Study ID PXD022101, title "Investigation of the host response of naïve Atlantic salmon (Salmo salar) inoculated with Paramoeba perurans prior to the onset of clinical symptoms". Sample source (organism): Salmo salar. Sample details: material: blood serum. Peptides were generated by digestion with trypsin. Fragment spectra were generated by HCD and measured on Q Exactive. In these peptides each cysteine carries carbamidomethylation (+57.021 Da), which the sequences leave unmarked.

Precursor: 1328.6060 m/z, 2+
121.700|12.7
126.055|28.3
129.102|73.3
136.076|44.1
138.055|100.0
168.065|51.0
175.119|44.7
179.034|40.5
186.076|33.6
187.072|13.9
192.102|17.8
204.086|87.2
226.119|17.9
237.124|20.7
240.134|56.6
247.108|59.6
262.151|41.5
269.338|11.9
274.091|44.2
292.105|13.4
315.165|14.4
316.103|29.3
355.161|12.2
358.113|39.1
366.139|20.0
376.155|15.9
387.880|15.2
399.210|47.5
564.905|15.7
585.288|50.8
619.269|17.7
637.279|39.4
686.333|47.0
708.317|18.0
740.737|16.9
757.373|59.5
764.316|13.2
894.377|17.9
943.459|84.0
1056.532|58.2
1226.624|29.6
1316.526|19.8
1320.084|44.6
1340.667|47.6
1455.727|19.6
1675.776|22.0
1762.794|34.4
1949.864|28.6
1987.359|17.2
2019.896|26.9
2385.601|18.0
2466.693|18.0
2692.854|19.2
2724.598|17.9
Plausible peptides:
- YTEKDAGESGYDNGIIWATWHSR (0.99)
Modifications: none | Chemical formula: C118H166N32O39 | Monoisotopic mass: 2655.1990 Da | Mass error: -0.6 ppm | Explained intensity: 50% | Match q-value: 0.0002 | Precursor neutral mass: 2655.197 Da | Stretches of unproven order: Y1-D5, G7-E8, G10-Y11, G14-I15
Assignments: [(175.119, "y1+"), (262.151, "y2+"), (399.210, "y3+"), (585.288, "y4+"), (686.333, "y5+"), (757.373, "y6+"), (943.459, "y7+"), (1056.532, "y8+"), (1226.624, "y10+"), (1340.667, "y11+"), (1455.727, "y12+"), (1675.776, "y14+"), (2019.896, "y18+"), (637.279, "b5+"), (708.317, "b6+"), (894.377, "b8+"), (1316.526, "b12+"), (247.108, "b2-H2O+"), (376.155, "b3-H2O+"), (619.269, "b5-H2O+"), (237.124, "a2+"), (1320.084, "parent-NH3++"), (187.072, "internal DA"), (315.165, "internal KDA"), (136.076, "imm. Y")]